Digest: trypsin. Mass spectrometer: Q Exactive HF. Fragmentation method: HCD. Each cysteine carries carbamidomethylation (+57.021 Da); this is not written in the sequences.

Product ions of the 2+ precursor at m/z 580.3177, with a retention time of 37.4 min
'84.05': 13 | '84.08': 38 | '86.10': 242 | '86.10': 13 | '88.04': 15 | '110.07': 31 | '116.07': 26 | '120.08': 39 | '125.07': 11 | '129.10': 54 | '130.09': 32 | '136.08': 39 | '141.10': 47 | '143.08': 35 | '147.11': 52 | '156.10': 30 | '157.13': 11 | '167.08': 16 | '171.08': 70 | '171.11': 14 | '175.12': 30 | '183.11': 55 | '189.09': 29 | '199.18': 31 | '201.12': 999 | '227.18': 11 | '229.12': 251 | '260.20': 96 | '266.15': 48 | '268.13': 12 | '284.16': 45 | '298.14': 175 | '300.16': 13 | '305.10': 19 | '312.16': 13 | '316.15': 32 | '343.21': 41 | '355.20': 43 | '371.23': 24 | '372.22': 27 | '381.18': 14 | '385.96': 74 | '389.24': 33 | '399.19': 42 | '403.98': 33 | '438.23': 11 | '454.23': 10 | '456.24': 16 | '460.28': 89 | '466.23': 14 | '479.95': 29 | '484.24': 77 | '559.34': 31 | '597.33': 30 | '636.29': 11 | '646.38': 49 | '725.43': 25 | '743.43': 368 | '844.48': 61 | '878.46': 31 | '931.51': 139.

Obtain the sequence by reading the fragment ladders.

Precursor: m/z 580.3177; charge: 2+; neutral mass: 1158.621 Da.

y series, read from the C-terminus, starting from water plus a proton (19.018):
y1 147.11: +128.09 = K
y2 260.20: +113.09 = L/I
y3 389.24: +129.04 = E
y4 460.28: +71.04 = A
y5 559.34: +99.06 = V
y6 646.38: +87.04 = S
y7 743.43: +97.05 = P
y8 844.48: +101.05 = T
y9 931.51: +87.03 = S
The whole peptide (MH+) lies 228.12 above the last y ion, matching a gap that fits D + L/I, or E + V (order open)

The b series goes from the N-terminus, and its starting value is a proton (1.007):
b2 229.12: +228.11 = a gap that fits D + L/I, or E + V, or M + P (order open)
b3 316.15: +87.03 = S

Combined: {228.11}STPSVAELK. These steps give only the mass of each gap. L is written for L/I.

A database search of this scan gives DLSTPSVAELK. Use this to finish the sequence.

- DL: calculated 228.111, observed 228.11
Calculated mass 1158.613 Da; observed 1158.621 Da.

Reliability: 99%
Annotated peaks:
147.11,y1
260.20,y2
389.24,y3
460.28,y4
559.34,y5
646.38,y6
743.43,y7
372.22,y7 2+
844.48,y8
931.51,y9
229.12,b2
316.15,b3
129.10,y1-H2O
130.09,y1-NH3
371.23,y3-H2O
725.43,y7-H2O
298.14,b3-H2O
399.19,b4-H2O
88.04,a1
201.12,a2
171.08,int ST-H2O
171.11,int VA
189.09,int ST
266.15,int PSV-H2O
284.16,int PSV
300.16,int VAE
355.20,int PSVA
484.24,int PSVAE
597.33,int PSVAEL
84.05,immonium E-H2O
84.08,immonium K-NH3
86.10,immonium L/I